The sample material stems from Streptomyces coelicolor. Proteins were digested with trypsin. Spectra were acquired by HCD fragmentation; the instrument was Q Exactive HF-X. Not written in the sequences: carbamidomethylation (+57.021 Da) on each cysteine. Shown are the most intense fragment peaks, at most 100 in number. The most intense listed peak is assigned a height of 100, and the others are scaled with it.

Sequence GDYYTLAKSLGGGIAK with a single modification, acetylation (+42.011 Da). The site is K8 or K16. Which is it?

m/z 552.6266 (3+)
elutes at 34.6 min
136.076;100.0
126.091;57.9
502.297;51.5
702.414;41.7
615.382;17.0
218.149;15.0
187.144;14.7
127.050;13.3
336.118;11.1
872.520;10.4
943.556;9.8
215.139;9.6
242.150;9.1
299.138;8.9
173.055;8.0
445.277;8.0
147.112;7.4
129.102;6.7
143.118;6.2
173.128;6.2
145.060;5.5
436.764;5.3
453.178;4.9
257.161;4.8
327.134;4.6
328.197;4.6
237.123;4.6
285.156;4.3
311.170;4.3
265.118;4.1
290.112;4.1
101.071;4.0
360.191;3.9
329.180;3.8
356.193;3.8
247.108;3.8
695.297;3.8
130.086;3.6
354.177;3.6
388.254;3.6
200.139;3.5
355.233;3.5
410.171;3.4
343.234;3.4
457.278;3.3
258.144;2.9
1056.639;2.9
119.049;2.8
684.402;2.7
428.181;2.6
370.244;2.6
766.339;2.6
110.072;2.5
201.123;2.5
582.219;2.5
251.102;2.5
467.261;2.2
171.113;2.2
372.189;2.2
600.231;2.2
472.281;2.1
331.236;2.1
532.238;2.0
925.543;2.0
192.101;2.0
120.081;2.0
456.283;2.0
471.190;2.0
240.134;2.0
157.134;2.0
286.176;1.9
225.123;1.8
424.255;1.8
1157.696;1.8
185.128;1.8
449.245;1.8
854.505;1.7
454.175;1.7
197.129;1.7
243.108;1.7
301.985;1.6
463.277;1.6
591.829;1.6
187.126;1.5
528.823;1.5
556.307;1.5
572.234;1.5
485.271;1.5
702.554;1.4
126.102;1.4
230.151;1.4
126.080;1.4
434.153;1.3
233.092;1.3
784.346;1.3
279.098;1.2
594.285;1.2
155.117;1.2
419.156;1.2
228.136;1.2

The evidence from y6 at 502.297, y7 at 615.382 and y8 at 702.414 fits K8 and not K16. So it is K8: GDYYTLAK(+42.01)SLGGGIAK.

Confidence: confident
Marked peaks: 126.091 = immonium K(ac)-17, 129.102 = y1-18, 130.086 = y1-17, 136.076 = immonium Y, 143.118 = immonium K(ac), 145.060 = a2, 147.112 = y1, 157.134 = internal LA-28, 171.113 = internal LG, 173.055 = b2, 185.128 = internal LA, 187.144 = internal TL-28, 197.129 = internal TL-18, 200.139 = y2-18, 201.123 = y2-17, 215.139 = internal TL, 218.149 = y2, 228.136 = internal LGG, 230.151 = internal K(+42.01)S-28, 237.123 = internal YT-28, 240.134 = internal K(+42.01)S-18, 242.150 = internal AK(+42.01), 247.108 = internal YT-18, 251.102 = internal DY-28, 258.144 = internal K(+42.01)S, 265.118 = internal YT, 279.098 = internal DY, 285.156 = internal LGGG, 286.176 = internal TLA, 299.138 = internal YY-28, 311.170 = internal AK(+42.01)S-18, 327.134 = internal YY, 329.180 = internal AK(+42.01)S, 331.236 = y3, 336.118 = b3, 355.233 = internal LAK(+42.01), 370.244 = y4-18, 388.254 = y4, 410.171 = internal YYT-18, 428.181 = internal YYT, 436.764 = y9^2, 445.277 = y5, 456.283 = internal TLAK(+42.01), 463.277 = y10-18^2, 472.281 = y10^2, 485.271 = y6-17, 502.297 = y6, 528.823 = y11^2, 572.234 = a5, 582.219 = b5-18, 600.231 = b5, 615.382 = y7, 684.402 = y8-18, 695.297 = b6-18, 702.414 = y8, 766.339 = b7-18, 784.346 = b7, 854.505 = y9-18, 872.520 = y9, 925.543 = y10-18, 943.556 = y10, 1056.639 = y11, 1157.696 = y12